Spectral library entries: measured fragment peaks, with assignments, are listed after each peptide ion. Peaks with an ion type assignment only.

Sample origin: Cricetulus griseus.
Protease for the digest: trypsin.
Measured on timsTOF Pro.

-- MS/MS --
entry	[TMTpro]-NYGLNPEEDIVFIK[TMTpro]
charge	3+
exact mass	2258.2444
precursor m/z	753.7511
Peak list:
136.077 = 39 "imm(Y)"
356.146 = 6 "int(PEE)"
451.319 = 31 "y1"
471.171 = 28 "int(PEED)"
564.402 = 27 "y2"
639.339 = 31 "b3"
711.470 = 42 "y3"
810.540 = 28 "y4"
838.470 = 8 "a5"
866.467 = 100 "b5"
1336.639 = 9 "b9"
1376.762 = 9 "y9-NH3"
Match confidence: very high, 99%